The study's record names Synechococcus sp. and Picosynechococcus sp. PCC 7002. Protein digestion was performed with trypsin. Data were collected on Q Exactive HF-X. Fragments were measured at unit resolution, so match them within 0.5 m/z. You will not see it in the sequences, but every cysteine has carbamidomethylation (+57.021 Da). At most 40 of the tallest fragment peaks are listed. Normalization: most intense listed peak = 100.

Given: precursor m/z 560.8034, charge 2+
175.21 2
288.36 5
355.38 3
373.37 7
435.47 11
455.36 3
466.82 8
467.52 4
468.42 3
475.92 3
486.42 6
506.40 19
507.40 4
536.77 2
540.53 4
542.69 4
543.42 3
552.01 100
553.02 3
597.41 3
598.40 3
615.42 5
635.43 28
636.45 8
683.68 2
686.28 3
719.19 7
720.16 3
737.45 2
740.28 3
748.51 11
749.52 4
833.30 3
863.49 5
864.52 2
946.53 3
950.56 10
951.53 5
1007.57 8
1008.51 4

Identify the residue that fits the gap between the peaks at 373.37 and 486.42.
Measured gap 113.05 versus residue mass 113.08: a match to leucine or isoleucine (L/I).

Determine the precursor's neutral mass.
Using (m/z − 1.00728) × 2, the mass is 1119.592 Da.

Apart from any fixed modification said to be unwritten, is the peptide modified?
The answer is no.

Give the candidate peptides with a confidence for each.
1. IGSDLEAFIR - 99%

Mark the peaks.
175.21 → y1
288.36 → y2
435.47 → y3
506.40 → y4
635.43 → y5
748.51 → y6
863.49 → y7
950.56 → y8
475.92 → y8^2+
1007.57 → y9
373.37 → b4
486.42 → b5
615.42 → b6
686.28 → b7
946.53 → b9
355.38 → b4-18
597.41 → b6-18
552.01 → prec-18^2+
507.40 → y4 isotope
636.45 → y5 isotope
749.52 → y6 isotope
864.52 → y7 isotope
951.53 → y8 isotope
1008.51 → y9 isotope

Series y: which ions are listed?
y1, y2, y3, y4, y5, y6, y7, y8 and y9.

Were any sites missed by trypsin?
Zero missed sites.